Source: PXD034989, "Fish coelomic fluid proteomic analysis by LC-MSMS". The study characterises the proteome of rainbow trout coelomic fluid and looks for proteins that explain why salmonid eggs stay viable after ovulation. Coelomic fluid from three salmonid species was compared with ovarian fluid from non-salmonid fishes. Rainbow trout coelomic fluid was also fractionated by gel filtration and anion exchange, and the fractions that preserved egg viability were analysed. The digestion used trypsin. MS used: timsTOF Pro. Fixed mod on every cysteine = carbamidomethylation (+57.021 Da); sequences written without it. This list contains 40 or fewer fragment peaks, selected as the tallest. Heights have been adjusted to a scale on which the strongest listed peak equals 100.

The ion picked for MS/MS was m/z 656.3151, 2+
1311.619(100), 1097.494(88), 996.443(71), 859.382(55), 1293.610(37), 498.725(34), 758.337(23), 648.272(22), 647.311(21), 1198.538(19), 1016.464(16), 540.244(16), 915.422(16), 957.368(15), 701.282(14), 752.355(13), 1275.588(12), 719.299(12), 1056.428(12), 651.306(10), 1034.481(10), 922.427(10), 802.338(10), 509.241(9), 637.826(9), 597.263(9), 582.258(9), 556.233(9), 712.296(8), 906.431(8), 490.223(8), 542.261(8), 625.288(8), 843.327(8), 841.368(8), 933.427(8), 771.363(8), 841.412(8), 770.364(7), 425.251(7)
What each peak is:
542.26	y4
758.34	y6
859.38	y7
996.44	y8
498.73	y8++
1097.49	y9
1198.54	y10
770.36	b7
933.43	b8
1034.48	b9
841.37	y7-H2O
540.24	y9-H2O++
651.31	b6-H2O
752.36	b7-H2O
915.42	b8-H2O
1016.46	b9-H2O
647.31	p-H2O++
1311.62	p
First choice: LTTHTDTYTMK (confidence 99%)
Modified residues: none
Monoisotopic mass: 1310.6177 Da
Share of listed intensity explained: 68%
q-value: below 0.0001
Precursor neutral mass: 1310.616 Da
Residues whose order the peaks leave open: D6-T7, M10-K11